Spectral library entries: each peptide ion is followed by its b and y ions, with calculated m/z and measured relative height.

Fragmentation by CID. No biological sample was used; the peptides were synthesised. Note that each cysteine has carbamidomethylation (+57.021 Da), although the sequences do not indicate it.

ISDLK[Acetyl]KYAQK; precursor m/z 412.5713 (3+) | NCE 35
mz[201.123]=0.03 <b2>;
mz[404.240]=0.01 <y6^2>;
mz[460.782]=0.05 <y7^2>;
mz[509.272]=0.02 <y4>;
mz[518.295]=0.37 <y8^2>;
mz[561.811]=1.00 <y9^2>

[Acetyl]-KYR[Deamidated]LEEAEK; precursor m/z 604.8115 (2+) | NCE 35
mz[171.113]=0.01 <b1>;
mz[276.155]=0.05 <y2>;
mz[303.142]=0.01 <y5^2>;
mz[334.176]=0.36 <b2>;
mz[347.193]=0.24 <y3>;
mz[359.685]=0.04 <y6^2>;
mz[431.719]=0.05 <b6^2>;
mz[438.227]=0.01 <y7^2>;
mz[476.235]=0.30 <y4>;
mz[491.261]=0.26 <b3>;
mz[519.759]=0.11 <y8^2>;
mz[531.759]=0.04 <b8^2>;
mz[718.362]=1.00 <y6>;
mz[733.388]=0.09 <b5>;
mz[862.430]=0.09 <b6>;
mz[875.447]=0.52 <y7>;
mz[933.468]=0.10 <b7>;
mz[1038.510]=0.20 <y8>;
mz[1062.510]=0.15 <b8>

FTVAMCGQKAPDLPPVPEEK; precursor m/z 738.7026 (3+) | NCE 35
mz[249.123]=0.01 <b2>;
mz[276.155]=0.03 <y2>;
mz[348.192]=0.01 <b3>;
mz[349.690]=0.01 <y6^2>;
mz[398.216]=0.29 <y7^2>;
mz[419.229]=0.04 <b4>;
mz[454.758]=0.03 <y8^2>;
mz[502.251]=0.26 <y4>;
mz[512.271]=0.07 <y9^2>;
mz[547.760]=0.21 <b10^2>;
mz[550.269]=0.06 <b5>;
mz[560.798]=0.51 <y10^2>;
mz[596.316]=0.10 <y11^2>;
mz[601.319]=0.03 <y5>;
mz[653.800]=0.09 <b12^2>;
mz[660.364]=0.15 <y12^2>;
mz[698.372]=0.14 <y6>;
mz[710.300]=1.00 <b6>;
mz[724.393]=0.04 <y13^2>;
mz[752.904]=0.03 <y14^2>;
mz[758.868]=0.04 <b14^2>;
mz[767.321]=0.01 <b7>;
mz[795.425]=0.62 <y7>;
mz[807.394]=0.01 <b15^2>;
mz[832.919]=0.19 <y15^2>;
mz[856.929]=0.25 <b16^2>;
mz[895.380]=0.05 <b8>;
mz[898.440]=0.16 <y16^2>;
mz[905.455]=0.01 <b17^2>;
mz[908.509]=0.07 <y8>;
mz[933.958]=0.17 <y17^2>;
mz[969.976]=0.03 <b18^2>;
mz[983.492]=0.19 <y18^2>;
mz[1023.536]=0.06 <y9>;
mz[1034.016]=0.02 <y19^2>;
mz[1034.498]=0.04 <b19^2>;
mz[1094.512]=0.25 <b10>;
mz[1120.589]=0.26 <y10>;
mz[1191.626]=0.02 <y11>;
mz[1419.676]=0.10 <b13>

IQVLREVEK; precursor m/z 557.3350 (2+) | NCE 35
mz[242.150]=0.37 <b2>;
mz[276.155]=0.13 <y2>;
mz[341.218]=0.14 <b3>;
mz[370.227]=0.03 <b6^2>;
mz[375.224]=0.16 <y3>;
mz[419.761]=0.02 <b7^2>;
mz[436.764]=0.14 <y7^2>;
mz[454.302]=0.02 <b4>;
mz[484.282]=0.03 <b8^2>;
mz[500.793]=0.45 <y8^2>;
mz[504.266]=0.06 <y4>;
mz[610.404]=0.08 <b5>;
mz[660.367]=0.16 <y5>;
mz[739.446]=0.30 <b6>;
mz[773.452]=0.36 <y6>;
mz[838.515]=0.61 <b7>;
mz[872.520]=1.00 <y7>;
mz[967.557]=0.94 <b8>;
mz[1000.579]=0.06 <y8>

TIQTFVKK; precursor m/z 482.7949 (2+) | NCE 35
mz[147.113]=0.04 <y1>;
mz[215.139]=0.20 <b2>;
mz[275.208]=0.05 <y2>;
mz[343.198]=0.05 <b3>;
mz[374.276]=0.05 <y3>;
mz[375.729]=0.22 <y6^2>;
mz[432.271]=0.13 <y7^2>;
mz[444.245]=0.02 <b4>;
mz[521.345]=0.07 <y4>;
mz[591.314]=0.04 <b5>;
mz[622.392]=0.32 <y5>;
mz[690.382]=0.06 <b6>;
mz[750.451]=1.00 <y6>;
mz[818.477]=0.04 <b7>

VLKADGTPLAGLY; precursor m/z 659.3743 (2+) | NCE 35
mz[213.160]=0.06 <b2>;
mz[295.165]=0.11 <y2>;
mz[341.255]=0.06 <b3>;
mz[352.187]=0.11 <y3>;
mz[412.292]=0.09 <b4>;
mz[423.224]=0.11 <y4>;
mz[483.785]=0.04 <b10^2>;
mz[512.295]=0.40 <b11^2>;
mz[527.319]=0.23 <b5>;
mz[553.298]=0.04 <y11^2>;
mz[568.837]=0.70 <b12^2>;
mz[584.340]=0.13 <b6>;
mz[609.840]=0.02 <y12^2>;
mz[633.361]=1.00 <y6>;
mz[685.388]=0.94 <b7>;
mz[734.408]=0.09 <y7>;
mz[791.430]=0.15 <y8>;
mz[895.525]=0.34 <b9>;
mz[906.457]=0.15 <y9>;
mz[966.562]=0.53 <b10>;
mz[977.494]=0.21 <y10>;
mz[1023.583]=0.53 <b11>;
mz[1105.589]=0.23 <y11>;
mz[1136.667]=0.26 <b12>

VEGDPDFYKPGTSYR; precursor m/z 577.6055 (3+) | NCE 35
mz[229.118]=0.08 <b2>;
mz[401.167]=0.05 <b4>;
mz[559.785]=0.02 <y9^2>;
mz[665.825]=0.20 <y11^2>;
mz[680.336]=0.03 <y6>;
mz[723.338]=0.02 <y12^2>;
mz[751.849]=1.00 <y13^2>;
mz[816.370]=0.10 <y14^2>

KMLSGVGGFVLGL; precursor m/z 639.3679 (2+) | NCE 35
mz[189.123]=0.08 <y2>;
mz[260.143]=0.02 <b2>;
mz[302.207]=0.22 <y3>;
mz[373.227]=0.08 <b3>;
mz[401.276]=0.07 <y4>;
mz[439.234]=0.01 <b9^2>;
mz[460.259]=0.08 <b4>;
mz[488.768]=0.13 <b10^2>;
mz[517.280]=0.12 <b5>;
mz[545.310]=0.33 <b11^2>;
mz[548.344]=0.04 <y5>;
mz[573.821]=0.29 <b12^2>;
mz[605.366]=0.07 <y6>;
mz[616.349]=0.76 <b6>;
mz[662.387]=0.31 <y7>;
mz[673.370]=0.11 <b7>;
mz[730.392]=0.07 <b8>;
mz[761.456]=0.04 <y8>;
mz[818.477]=0.10 <y9>;
mz[877.460]=0.22 <b9>;
mz[905.509]=0.20 <y10>;
mz[976.528]=1.00 <b10>;
mz[1018.593]=0.08 <y11>;
mz[1089.613]=0.64 <b11>;
mz[1146.634]=0.07 <b12>

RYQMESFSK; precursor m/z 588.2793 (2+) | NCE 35
mz[234.145]=0.36 <y2>;
mz[234.626]=0.07 <y4^2>;
mz[290.139]=0.01 <b4^2>;
mz[320.172]=0.04 <b2>;
mz[381.213]=0.16 <y3>;
mz[398.176]=0.04 <b6^2>;
mz[448.230]=0.17 <b3>;
mz[468.245]=0.70 <y4>;
mz[471.711]=0.01 <b7^2>;
mz[510.229]=0.02 <y8^2>;
mz[515.227]=0.13 <b8^2>;
mz[579.271]=0.86 <b4>;
mz[597.288]=0.05 <y5>;
mz[708.313]=1.00 <b5>;
mz[728.328]=0.09 <y6>;
mz[795.345]=0.52 <b6>;
mz[856.387]=0.04 <y7>;
mz[942.414]=0.93 <b7>;
mz[1019.450]=0.09 <y8>;
mz[1029.446]=0.72 <b8>

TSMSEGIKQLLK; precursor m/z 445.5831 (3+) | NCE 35
mz[189.087]=0.07 <b2>;
mz[400.274]=0.04 <y7^2>;
mz[508.311]=0.13 <y9^2>;
mz[573.831]=1.00 <y10^2>;
mz[617.347]=0.31 <y11^2>

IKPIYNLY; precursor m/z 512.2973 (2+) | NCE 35
mz[182.081]=0.19 <y1>;
mz[242.186]=0.32 <b2>;
mz[295.165]=0.07 <y2>;
mz[409.208]=0.04 <y3>;
mz[421.760]=0.14 <b7^2>;
mz[452.323]=0.09 <b4>;
mz[572.271]=0.12 <y4>;
mz[615.386]=0.07 <b5>;
mz[729.429]=0.08 <b6>;
mz[782.408]=1.00 <y6>;
mz[842.513]=0.48 <b7>;
mz[910.503]=0.02 <y7>

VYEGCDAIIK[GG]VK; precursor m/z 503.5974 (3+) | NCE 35
mz[147.113]=0.02 <y1>;
mz[244.663]=0.01 <y3^2>;
mz[246.181]=0.11 <y2>;
mz[263.139]=0.21 <b2>;
mz[301.205]=0.25 <y4^2>;
mz[357.747]=0.12 <y5^2>;
mz[392.182]=0.04 <b3>;
mz[393.266]=0.04 <y6^2>;
mz[449.203]=0.01 <b4>;
mz[450.779]=0.02 <y7^2>;
mz[488.319]=0.45 <y3>;
mz[530.795]=0.01 <y8^2>;
mz[559.305]=0.16 <y9^2>;
mz[601.403]=1.00 <y4>;
mz[609.234]=0.02 <b5>;
mz[623.827]=0.92 <y10^2>;
mz[632.306]=0.03 <b10^2>;
mz[681.840]=0.02 <b11^2>;
mz[705.358]=0.20 <y11^2>;
mz[714.487]=0.17 <y5>;
mz[724.261]=0.12 <b6>;
mz[785.524]=0.02 <y6>;
mz[795.298]=0.59 <b7>;
mz[908.382]=0.20 <b8>;
mz[1021.466]=0.02 <b9>

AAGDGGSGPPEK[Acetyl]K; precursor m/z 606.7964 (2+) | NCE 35
mz[200.103]=0.05 <b3>;
mz[315.130]=0.20 <b4>;
mz[317.218]=0.34 <y2>;
mz[372.151]=0.08 <b5>;
mz[421.224]=0.04 <y8^2>;
mz[429.173]=0.10 <b6>;
mz[446.261]=0.54 <y3>;
mz[449.735]=0.05 <y9^2>;
mz[507.249]=0.20 <y10^2>;
mz[516.205]=0.20 <b7>;
mz[533.744]=0.13 <b12^2>;
mz[535.759]=0.91 <y11^2>;
mz[543.314]=0.24 <y4>;
mz[571.278]=0.19 <y12^2>;
mz[573.226]=0.27 <b8>;
mz[640.366]=0.92 <y5>;
mz[670.279]=0.04 <b9>;
mz[697.388]=1.00 <y6>;
mz[767.332]=0.03 <b10>;
mz[784.420]=0.33 <y7>;
mz[841.441]=0.34 <y8>;
mz[896.374]=0.17 <b11>;
mz[898.463]=0.59 <y9>;
mz[1013.490]=0.11 <y10>;
mz[1066.480]=0.37 <b12>;
mz[1070.511]=0.12 <y11>

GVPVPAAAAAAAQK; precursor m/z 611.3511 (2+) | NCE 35
mz[254.150]=0.02 <b3>;
mz[353.218]=0.06 <b4>;
mz[417.246]=0.02 <y4>;
mz[435.246]=0.13 <y10^2>;
mz[488.283]=0.01 <y5>;
mz[533.306]=1.00 <y12^2>;
mz[559.320]=0.02 <y6>;
mz[592.345]=0.01 <b7>;
mz[630.357]=0.02 <y7>;
mz[701.394]=0.01 <y8>;
mz[805.457]=0.01 <b10>;
mz[869.484]=0.40 <y10>;
mz[1065.605]=0.04 <y12>